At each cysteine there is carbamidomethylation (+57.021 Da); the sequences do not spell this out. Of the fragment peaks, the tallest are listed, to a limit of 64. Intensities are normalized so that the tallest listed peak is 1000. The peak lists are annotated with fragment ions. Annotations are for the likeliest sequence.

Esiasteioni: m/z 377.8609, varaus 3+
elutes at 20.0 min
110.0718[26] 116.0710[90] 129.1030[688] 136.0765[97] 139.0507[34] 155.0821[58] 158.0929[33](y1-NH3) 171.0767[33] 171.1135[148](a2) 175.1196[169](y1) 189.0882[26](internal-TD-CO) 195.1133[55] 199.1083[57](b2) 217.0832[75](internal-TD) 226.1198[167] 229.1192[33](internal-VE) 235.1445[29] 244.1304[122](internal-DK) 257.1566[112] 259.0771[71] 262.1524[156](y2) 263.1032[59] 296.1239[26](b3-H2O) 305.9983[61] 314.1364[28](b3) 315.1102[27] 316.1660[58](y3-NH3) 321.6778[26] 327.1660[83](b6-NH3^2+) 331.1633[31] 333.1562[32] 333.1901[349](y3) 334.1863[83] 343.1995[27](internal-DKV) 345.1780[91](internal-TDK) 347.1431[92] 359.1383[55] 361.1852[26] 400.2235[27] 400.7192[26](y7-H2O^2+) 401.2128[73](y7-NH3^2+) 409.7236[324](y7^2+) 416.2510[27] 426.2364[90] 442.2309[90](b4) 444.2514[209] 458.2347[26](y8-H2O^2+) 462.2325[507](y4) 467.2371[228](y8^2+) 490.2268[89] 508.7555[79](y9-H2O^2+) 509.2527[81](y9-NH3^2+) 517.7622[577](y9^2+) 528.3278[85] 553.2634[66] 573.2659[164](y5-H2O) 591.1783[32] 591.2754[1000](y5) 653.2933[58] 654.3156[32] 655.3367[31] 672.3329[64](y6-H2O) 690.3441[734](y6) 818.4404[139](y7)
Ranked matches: {"PTDKVEEASR": "99%"}
Modifications: none | Theoretical neutral mass: 1130.5568 Da | Precursor error: +3.6 ppm | Bond coverage: 9 of 9 | Organism: Homo sapiens | Order not fixed by the main ion series: none

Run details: The sample is from Homo sapiens. Fragmentation by HCD.